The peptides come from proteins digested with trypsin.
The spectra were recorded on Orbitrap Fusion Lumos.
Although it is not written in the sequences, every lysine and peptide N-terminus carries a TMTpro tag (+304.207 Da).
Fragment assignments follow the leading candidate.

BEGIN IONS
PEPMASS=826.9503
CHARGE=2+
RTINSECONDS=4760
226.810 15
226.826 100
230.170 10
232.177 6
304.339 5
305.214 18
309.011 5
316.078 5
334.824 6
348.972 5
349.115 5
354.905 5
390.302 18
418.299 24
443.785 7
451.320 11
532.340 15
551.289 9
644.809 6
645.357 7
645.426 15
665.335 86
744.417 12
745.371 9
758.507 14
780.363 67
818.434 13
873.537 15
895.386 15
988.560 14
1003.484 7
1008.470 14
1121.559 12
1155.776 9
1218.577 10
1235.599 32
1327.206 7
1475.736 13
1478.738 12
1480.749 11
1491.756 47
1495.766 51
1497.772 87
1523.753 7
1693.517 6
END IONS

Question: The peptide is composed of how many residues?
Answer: Length: 11 residues.

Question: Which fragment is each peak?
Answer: y5 at 665.335 | y6 at 780.363 | y10 at 1235.599 | b1 at 418.299 | whole tag at 305.214 | a1 at 390.302 | b3 at 645.426 | b2 at 532.340 | y7 at 895.386 | b5 at 873.537 | b6 at 988.560 | y8 at 1008.470 | b4 at 758.507 | precursor-17^2+ at 818.434 | y9 at 1121.559 | y10-17 at 1218.577 | y4 at 551.289

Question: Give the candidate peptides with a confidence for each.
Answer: INLLDDNQFTR
Certainty: high
Other contenders: none close

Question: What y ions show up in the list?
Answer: y4, y5, y6, y7, y8, y9 and y10.

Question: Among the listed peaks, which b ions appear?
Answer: b1, b2, b3, b4, b5 and b6.

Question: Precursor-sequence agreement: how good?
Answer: The computed m/z is 826.9500; the error is therefore +0.4 ppm.